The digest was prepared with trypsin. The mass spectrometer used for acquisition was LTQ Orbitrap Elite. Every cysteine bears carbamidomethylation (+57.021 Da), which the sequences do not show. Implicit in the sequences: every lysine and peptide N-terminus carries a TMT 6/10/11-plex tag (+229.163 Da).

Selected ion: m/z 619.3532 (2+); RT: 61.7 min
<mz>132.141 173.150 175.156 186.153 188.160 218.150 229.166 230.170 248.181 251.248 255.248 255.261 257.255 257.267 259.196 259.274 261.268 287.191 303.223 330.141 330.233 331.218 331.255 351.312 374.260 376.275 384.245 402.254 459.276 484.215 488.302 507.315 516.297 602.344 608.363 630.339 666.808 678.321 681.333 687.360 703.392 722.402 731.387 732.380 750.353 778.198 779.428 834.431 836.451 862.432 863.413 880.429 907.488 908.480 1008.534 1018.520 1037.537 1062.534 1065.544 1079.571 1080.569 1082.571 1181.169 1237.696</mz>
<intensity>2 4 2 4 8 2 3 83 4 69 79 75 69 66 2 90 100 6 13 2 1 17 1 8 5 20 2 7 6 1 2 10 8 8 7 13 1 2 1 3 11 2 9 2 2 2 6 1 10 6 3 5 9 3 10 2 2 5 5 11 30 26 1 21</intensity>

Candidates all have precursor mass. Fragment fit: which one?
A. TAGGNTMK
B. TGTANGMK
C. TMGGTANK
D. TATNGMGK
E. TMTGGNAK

A fits best.

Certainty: 99%
Matched peaks: whole tag = 230.17 | p = 1237.70 | y1 = 376.28 | b1 = 331.22 | b5 = 630.34 | a1 = 303.22 | a6 = 703.39 | y2 = 507.32 | y6 = 836.45 | b6 = 731.39 | y7 = 907.49 | a5 = 602.34 | b4 = 516.30 | b2 = 402.25 | y3 = 608.36 | b3 = 459.28 | b7 = 862.43 | y5 = 779.43 | a2 = 374.26 | y4 = 722.40 | a4 = 488.30 | b2-18 = 384.25 | a7 = 834.43